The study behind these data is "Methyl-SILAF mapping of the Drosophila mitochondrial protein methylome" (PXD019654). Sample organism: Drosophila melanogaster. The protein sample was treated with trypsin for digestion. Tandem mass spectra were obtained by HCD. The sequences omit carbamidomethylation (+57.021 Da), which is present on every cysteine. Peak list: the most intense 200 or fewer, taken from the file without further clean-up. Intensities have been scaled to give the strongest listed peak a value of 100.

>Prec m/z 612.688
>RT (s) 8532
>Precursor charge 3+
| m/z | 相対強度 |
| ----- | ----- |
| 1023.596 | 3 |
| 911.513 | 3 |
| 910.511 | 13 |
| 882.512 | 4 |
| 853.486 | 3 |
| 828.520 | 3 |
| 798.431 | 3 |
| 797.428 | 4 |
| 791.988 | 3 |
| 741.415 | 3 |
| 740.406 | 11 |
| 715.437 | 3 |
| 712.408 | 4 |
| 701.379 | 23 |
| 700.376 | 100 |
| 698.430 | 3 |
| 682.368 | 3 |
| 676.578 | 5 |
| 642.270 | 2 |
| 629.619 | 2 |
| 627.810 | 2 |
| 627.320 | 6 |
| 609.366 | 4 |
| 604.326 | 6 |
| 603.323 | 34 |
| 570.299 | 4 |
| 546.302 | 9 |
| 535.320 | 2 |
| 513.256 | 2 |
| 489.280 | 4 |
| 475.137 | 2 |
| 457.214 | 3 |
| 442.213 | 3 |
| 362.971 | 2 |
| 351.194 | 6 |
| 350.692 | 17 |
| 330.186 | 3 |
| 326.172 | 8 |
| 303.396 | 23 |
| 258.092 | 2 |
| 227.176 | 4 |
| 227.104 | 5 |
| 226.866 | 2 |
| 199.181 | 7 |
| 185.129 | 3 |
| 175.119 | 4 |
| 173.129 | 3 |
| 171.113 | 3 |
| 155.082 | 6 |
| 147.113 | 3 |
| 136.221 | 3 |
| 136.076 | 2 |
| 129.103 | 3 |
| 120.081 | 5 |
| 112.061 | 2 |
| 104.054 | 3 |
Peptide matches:
* LGLPEVMLGLLPGGGGTVR | 99%
Source protein: Trifunctional enzyme subunit alpha, mitochondrial (Mtpalpha, Q9V397)
Location: 180-198
Protein's organism: Drosophila melanogaster
Observed mass: 1835.042 Da
Residues whose order the peaks leave open: L1-G2, L3-V6, G15-V18
Ions assigned:
mz,ion
104.054,M immonium
155.082,internal-PG
171.113,b2
175.119,y1
199.181,internal-LL-CO
227.104,internal-PE
227.176,internal-LL
326.172,internal-PEV
350.692,y8^2
351.194,y8^2+i
457.214,internal-PEVM
489.280,y5
546.302,y6
570.299,internal-PEVML
603.323,y7
604.326,y7+i
609.366,b6
627.320,internal-PEVMLG
682.368,y8-H2O
700.376,y8
701.379,y8+i
712.408,a7
740.406,b7
741.415,b7+i
853.486,b8
882.512,a9
910.511,b9
911.513,b9+i
1023.596,b10